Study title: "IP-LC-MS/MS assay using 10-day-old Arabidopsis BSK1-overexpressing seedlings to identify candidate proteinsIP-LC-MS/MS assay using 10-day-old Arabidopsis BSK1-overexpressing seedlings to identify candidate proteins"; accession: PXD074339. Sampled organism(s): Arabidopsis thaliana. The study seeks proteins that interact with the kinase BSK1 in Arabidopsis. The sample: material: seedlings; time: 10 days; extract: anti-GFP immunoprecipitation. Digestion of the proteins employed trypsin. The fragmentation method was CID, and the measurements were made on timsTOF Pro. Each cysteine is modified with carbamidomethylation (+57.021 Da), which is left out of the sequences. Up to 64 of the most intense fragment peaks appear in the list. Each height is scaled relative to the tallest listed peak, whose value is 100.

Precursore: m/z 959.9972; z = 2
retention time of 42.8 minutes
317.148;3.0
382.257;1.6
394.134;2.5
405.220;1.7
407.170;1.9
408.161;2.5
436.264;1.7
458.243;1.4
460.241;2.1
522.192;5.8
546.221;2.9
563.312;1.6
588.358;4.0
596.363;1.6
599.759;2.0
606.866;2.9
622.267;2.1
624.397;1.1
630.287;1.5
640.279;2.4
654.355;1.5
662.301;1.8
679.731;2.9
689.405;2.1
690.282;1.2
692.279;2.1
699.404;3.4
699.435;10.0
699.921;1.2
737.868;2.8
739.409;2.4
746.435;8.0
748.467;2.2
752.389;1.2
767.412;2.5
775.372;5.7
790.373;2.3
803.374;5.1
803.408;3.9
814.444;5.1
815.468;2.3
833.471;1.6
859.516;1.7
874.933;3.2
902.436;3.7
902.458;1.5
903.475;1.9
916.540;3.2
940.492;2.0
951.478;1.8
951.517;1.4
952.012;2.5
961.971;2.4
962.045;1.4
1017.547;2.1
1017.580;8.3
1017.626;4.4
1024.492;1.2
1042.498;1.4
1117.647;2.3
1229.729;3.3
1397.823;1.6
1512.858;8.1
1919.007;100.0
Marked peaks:
* 1919.007 = prec
* 1017.580 = y10
* 1512.858 = y15
* 746.435 = y7
* 522.192 = b5
* 775.372 = a8
* 814.444 = y16^2
* 803.374 = b8
* 588.358 = y5
* 902.436 = b9
* 699.404 = y14^2
* 1229.729 = y12
* 916.540 = y9
* 606.866 = y12-NH3^2
* 689.405 = y6
* 951.478 = prec-NH3^2
* 859.516 = y8
* 1397.823 = y14
* 1042.498 = b11-H2O
* 458.243 = y4-NH3
* 690.282 = b7
Candidate peptides:
#1 AGYDDPAIVTGIGTIDGKR: fairly high, 90%
Modifications: none
Elemental formula: C83H135N23O29
Calculated monoisotopic mass: 1917.9796 Da
Error: +0.1 ppm
Bonds covered: 11 of 18